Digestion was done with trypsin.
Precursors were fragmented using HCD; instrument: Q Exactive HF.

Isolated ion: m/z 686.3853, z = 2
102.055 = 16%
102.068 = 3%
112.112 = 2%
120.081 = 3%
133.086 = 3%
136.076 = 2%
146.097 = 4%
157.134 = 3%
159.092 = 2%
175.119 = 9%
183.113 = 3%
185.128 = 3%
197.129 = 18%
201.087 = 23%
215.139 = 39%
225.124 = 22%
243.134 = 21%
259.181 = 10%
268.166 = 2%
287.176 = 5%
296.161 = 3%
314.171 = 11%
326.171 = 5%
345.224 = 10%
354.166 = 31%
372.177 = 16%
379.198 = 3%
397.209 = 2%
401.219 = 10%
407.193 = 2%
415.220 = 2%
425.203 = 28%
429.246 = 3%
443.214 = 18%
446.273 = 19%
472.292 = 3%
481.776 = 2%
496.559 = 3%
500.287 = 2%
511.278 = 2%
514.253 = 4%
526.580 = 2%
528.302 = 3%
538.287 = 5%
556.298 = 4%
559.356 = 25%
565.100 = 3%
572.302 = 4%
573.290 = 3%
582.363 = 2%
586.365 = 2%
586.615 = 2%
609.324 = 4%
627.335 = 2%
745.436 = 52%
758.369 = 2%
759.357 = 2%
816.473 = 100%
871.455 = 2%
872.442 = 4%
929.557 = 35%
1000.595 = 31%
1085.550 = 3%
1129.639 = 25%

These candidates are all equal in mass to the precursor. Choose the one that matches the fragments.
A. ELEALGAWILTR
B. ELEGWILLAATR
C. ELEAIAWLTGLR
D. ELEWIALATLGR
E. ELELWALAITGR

C, which is ELEAIAWLTGLR.

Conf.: firm
Marked peaks:
a(1)+	102.055
AI-CO internal	157.134
W immonium	159.092
y(1)+	175.119
AI internal	185.128
EA internal	201.087
a(2)+	215.139
b(2)-H2O+	225.124
b(2)+	243.134
LEA-H2O internal	296.161
LEA internal	314.171
y(3)+	345.224
b(3)-H2O+	354.166
b(3)+	372.177
WLT internal	401.219
a(4)+	415.220
b(4)-H2O+	425.203
y(4)-NH3+	429.246
b(4)+	443.214
y(4)+	446.273
a(5)+	528.302
b(5)-H2O+	538.287
b(5)+	556.298
y(5)+	559.356
b(6)-H2O+	609.324
b(6)+	627.335
y(6)+	745.436
y(7)+	816.473
y(8)+	929.557
y(9)+	1000.595
y(10)+	1129.639